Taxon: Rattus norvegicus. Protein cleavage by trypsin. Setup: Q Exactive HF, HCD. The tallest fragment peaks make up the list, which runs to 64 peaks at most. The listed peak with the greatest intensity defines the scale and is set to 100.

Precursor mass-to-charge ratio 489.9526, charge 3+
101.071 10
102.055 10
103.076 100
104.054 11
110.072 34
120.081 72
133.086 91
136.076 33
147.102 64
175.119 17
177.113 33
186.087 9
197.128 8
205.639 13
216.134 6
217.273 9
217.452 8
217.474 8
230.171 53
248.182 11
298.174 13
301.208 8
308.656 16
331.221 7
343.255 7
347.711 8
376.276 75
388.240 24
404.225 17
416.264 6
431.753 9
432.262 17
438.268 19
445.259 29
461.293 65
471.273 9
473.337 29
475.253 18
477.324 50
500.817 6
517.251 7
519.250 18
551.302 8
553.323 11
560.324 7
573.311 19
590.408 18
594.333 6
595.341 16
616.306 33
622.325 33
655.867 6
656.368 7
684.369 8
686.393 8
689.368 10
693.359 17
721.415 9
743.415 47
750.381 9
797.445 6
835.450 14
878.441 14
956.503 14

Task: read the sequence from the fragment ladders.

The precursor's neutral mass is 1466.836 Da, given m/z 489.9526 and charge 3+.

y series | from C-terminus | start H2O + H+ (19.018):
y1 376.276: +357.258 = K(+229.16)
y2 477.324: +101.048 = T
y3 590.408: +113.084 = L/I
Subtract the last y ion from the whole peptide (MH+): 877.44 = an unread stretch

b series, reading in from the N-terminus, initial value a proton (1.007):
b? 475.253: +474.246 = possibly M + N, after taking off the terminal +229.16 (order not shown)
b? 622.325: +147.072 = F
b? 693.359: +71.034 = A
b? 750.381: +57.022 = G
b? 878.441: +128.060 = Q
How far from the last b ion to MH+ minus water? 571.39 = an unread stretch

Result: [474.246 Da]FAGQLTK(+229.16), incomplete where a mass is shown. L stands for leucine or isoleucine, which have the same mass.

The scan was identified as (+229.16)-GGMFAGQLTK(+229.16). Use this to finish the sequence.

(+229.16)-GGM weighs 474.246, for the gap of 474.246.
Its calculated mass is 1466.832 Da, and the precursor gives 1466.836.

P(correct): 0.99
Matched peaks: imm Q at 101.071 | imm M at 104.054 | imm F at 120.081 | intact tag at 230.171 | y1 at 376.276 | b3 at 475.253 | y2 at 477.324 | y3 at 590.408 | b4 at 622.325 | b5 at 693.359 | b6 at 750.381 | b7 at 878.441